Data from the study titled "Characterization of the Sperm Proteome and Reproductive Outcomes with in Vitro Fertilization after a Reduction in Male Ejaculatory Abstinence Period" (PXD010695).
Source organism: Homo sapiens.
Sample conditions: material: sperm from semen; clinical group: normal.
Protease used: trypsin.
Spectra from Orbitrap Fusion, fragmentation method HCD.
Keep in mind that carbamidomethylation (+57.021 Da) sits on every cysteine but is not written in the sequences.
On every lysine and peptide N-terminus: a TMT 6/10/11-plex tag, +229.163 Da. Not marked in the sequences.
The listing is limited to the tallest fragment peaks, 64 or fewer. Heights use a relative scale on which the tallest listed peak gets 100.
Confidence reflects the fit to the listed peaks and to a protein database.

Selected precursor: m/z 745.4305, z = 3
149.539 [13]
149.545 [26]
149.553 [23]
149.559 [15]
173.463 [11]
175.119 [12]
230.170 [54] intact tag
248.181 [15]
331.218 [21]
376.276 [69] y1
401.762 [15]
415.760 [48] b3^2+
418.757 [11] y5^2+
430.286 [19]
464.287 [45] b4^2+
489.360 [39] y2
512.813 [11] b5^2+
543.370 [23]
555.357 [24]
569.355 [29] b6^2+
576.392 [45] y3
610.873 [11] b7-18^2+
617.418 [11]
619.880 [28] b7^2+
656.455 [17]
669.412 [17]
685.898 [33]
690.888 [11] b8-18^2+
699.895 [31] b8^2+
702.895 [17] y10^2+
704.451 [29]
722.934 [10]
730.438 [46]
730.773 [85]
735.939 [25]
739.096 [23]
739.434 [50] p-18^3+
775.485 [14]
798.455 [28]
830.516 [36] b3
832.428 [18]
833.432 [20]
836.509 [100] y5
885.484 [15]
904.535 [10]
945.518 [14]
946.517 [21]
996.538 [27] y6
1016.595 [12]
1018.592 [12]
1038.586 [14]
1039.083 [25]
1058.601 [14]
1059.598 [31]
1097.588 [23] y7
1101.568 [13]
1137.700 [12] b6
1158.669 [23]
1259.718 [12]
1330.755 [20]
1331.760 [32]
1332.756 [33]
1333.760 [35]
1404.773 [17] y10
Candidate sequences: {"KNEPPLTCPYSLK": "high"}
Chemical formula: C93[13C]12H171N20[15N]3O27S
Calculated monoisotopic mass: 2233.2749 Da
Source protein: Translocation protein SEC63 homolog (SEC63, Q9UGP8)
Species: Homo sapiens
Observed mass: 2233.270 Da